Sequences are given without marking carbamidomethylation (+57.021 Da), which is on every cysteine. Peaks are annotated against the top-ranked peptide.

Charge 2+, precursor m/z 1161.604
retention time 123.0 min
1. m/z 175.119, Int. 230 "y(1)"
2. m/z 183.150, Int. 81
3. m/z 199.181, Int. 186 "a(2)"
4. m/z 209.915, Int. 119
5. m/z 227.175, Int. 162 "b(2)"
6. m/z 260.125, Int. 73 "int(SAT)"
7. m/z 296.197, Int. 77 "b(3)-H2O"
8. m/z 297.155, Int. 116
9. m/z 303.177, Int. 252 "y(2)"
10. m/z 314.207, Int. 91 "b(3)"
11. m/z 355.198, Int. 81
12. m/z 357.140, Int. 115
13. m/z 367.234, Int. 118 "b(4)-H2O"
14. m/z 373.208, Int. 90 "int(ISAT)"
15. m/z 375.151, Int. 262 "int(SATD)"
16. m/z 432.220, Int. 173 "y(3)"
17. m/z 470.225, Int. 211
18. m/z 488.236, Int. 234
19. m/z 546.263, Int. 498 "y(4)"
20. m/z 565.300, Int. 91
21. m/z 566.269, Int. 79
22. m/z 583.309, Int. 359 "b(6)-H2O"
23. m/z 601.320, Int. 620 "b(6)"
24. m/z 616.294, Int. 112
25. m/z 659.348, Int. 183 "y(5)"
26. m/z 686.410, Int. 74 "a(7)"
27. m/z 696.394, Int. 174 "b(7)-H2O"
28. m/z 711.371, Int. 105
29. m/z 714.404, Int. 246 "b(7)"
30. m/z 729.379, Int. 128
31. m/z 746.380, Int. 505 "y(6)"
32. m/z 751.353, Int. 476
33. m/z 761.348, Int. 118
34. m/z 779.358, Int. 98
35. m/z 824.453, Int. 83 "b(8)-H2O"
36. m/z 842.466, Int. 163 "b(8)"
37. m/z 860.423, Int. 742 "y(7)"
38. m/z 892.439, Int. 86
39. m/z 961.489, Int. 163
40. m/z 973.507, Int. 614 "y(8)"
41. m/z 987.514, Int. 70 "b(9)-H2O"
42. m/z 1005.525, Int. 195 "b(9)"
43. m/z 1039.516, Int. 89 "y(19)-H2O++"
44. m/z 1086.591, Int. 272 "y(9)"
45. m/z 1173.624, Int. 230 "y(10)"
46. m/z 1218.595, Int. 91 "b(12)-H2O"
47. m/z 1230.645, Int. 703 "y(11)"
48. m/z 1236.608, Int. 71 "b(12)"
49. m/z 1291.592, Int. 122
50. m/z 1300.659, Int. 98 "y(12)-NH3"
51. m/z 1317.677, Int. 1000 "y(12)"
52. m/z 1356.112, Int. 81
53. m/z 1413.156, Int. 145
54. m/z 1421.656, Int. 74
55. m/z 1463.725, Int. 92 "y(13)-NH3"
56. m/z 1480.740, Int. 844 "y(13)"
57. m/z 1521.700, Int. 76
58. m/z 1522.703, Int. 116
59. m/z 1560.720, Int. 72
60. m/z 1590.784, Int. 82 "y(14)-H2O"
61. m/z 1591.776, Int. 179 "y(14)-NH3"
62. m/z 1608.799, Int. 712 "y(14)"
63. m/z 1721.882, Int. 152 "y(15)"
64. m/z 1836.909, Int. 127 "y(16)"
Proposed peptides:
- LISATDIQYSGSLLNSLNEQR | 99%
Calculated mass: 2321.1863 Da
Bond coverage: 18 of 20
Protein match: Transcriptional regulator Kaiso (ZBTB33, Q86T24)
Organism: Homo sapiens
Order not fixed by the main ion series: A4-T5

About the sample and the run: The sample was sourced from Homo sapiens. Experimental condition: strain: U2OS; material: cells; method: Q Exactive HF. Protease: trypsin. The fragmentation method was HCD.